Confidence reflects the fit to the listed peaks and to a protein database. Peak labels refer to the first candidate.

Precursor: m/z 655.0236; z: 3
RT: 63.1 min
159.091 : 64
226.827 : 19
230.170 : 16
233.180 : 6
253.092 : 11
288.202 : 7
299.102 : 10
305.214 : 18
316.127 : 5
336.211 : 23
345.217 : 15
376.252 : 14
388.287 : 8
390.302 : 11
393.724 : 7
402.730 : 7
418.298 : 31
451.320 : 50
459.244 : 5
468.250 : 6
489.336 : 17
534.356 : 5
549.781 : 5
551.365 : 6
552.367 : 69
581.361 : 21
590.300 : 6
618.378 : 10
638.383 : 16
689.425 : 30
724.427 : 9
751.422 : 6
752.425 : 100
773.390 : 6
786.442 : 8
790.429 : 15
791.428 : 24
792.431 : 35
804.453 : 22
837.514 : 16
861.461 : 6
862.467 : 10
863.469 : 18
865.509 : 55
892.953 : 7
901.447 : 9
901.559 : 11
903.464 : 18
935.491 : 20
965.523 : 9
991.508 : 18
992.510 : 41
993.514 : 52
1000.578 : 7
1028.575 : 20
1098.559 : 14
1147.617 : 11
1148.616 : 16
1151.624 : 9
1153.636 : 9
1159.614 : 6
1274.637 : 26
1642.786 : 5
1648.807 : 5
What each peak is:
253.092	internal DH
305.214	whole tag
336.211	y3-H2O^2+
345.217	y3^2+
390.302	a1
393.724	y4-H2O^2+
402.730	y4^2+
418.298	b1
451.320	y1
459.244	y5-H2O^2+
468.250	y5^2+
534.356	y2-H2O
549.781	y6^2+
552.367	y2
581.361	b2
638.383	b3
689.425	y3
724.427	a4
752.425	b4
773.390	y10^2+
786.442	y4-H2O
804.453	y4
837.514	a5
865.509	b5
935.491	y5
1000.578	a6
1028.575	b6
1098.559	y6
1159.614	b7
1274.637	b8
Peptide candidates: {"(+304.21)-LYGNLYMDHTK(+304.21)": "very strong, 99%"}
PTMs: a TMTpro tag on the N-terminus and a TMTpro tag on K11
Chemical formula: C77[13C]14H141N17[15N]4O24S
Calculated monoisotopic mass: 1962.0530 Da
Error: -2.1 ppm
Intensity explained: 55%
Backbone bonds with an ion: 10 of 10
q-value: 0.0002
Protein's organism: Bdellovibrio bacteriovorus

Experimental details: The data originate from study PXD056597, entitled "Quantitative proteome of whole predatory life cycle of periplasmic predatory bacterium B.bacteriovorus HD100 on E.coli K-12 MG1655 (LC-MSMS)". The origin of the sample is Bdellovibrio bacteriovorus HD100. The sample: strain: HD100 and K-12 MG1655; material: cell pellet; genotype: wild type; medium: Ca/HEPES buffer. The digest was prepared with trypsin. Acquired on Orbitrap Fusion Lumos.